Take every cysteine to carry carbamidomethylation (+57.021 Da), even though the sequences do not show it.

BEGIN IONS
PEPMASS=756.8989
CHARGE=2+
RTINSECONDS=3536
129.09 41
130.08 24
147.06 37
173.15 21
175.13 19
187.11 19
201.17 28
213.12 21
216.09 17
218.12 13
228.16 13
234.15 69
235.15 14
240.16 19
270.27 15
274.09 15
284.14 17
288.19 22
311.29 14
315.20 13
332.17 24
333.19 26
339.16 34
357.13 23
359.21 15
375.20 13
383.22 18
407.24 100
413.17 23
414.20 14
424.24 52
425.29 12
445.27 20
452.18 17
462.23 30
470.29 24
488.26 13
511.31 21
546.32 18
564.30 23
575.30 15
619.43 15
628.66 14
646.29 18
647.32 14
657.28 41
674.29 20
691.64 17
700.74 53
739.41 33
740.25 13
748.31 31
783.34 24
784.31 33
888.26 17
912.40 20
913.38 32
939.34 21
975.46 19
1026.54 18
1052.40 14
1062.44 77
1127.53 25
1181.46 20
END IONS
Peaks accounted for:
234.15 → y(2)
700.74 → y(13)++
657.28 → y(12)++
129.09 → y(1)-H2O
147.06 → y(1)
748.31 → p-H2O++
462.23 → y(4)
201.17 → b(2)
333.19 → y(3)
470.29 → b(5)-H2O
783.34 → y(7)
173.15 → a(2)
912.40 → y(8)
240.16 → b(3)-H2O
646.29 → y(6)
216.09 → y(2)-H2O
575.30 → y(5)
359.21 → a(4)
315.20 → y(3)-H2O
488.26 → b(5)
Suggested sequence: LSGETLEHAIEVSK
Reliability: 99%
Alternative assignments: none
Formula: C65H109N17O24 | Calculated monoisotopic mass: 1511.7831 Da | Error: +0.1 ppm | Cleavages seen: 11 of 13 | Measured neutral mass: 1511.783 Da

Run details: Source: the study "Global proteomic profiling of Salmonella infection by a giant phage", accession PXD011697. Sampled organism(s): Salmonella phage SPN3US. The sample: material: cells; medium: M9CA medium with glucose. Digestion enzyme: trypsin. The mass spectrometer used for acquisition was Orbitrap Fusion Lumos. Low-resolution MS/MS; allow 0.5 m/z on fragment masses.